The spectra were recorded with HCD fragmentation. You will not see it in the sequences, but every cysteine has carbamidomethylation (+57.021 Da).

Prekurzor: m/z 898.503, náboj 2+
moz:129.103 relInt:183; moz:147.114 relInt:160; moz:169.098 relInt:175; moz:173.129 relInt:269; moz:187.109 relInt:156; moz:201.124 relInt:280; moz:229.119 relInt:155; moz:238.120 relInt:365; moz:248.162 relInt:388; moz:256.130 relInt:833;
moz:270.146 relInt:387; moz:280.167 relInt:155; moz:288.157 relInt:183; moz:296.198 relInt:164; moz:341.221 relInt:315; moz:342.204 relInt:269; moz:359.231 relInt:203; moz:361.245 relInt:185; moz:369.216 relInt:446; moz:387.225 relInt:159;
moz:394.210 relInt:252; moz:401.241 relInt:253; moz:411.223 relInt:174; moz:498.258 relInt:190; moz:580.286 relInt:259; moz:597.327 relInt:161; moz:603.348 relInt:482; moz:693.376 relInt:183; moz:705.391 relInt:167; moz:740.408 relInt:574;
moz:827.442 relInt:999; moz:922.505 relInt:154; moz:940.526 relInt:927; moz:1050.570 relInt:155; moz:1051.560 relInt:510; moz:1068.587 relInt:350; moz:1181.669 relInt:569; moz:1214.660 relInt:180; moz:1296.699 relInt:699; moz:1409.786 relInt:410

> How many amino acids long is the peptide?
Number of residues: 16.

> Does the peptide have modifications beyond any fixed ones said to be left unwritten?
No, none.

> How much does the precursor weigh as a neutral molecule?
Take the m/z, subtract 1.00728, multiply what remains by 2, and you get 1794.991 Da.

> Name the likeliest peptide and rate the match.
1) VSSILDLQLSHNQLTK	0.99

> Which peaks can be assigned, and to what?
129.103 is y1-H2O; 147.114 is y1; 169.098 is b2-H2O; 173.129 is internal-SI-CO; 187.109 is b2; 201.124 is internal-SI; 229.119 is internal-LD; 248.162 is y2; 256.130 is b3-H2O; 270.146 is internal-SSI-H2O; 288.157 is internal-SSI; 342.204 is internal-ILD; 359.231 is a4; 361.245 is y3; 369.216 is b4-H2O; 387.225 is b4; 401.241 is internal-SSIL; 597.327 is b11++; 603.348 is y5; 705.391 is y12++; 740.408 is y6; 827.442 is y7; 940.526 is y8; 1050.570 is y9-H2O; 1051.560 is y9-NH3; 1068.587 is y9; 1181.669 is y10; 1296.699 is y11; 1409.786 is y12

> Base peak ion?
The peak at m/z 827.442 belongs to y7, i.e. the last 7 residues (SHNQLTK), charge 1+.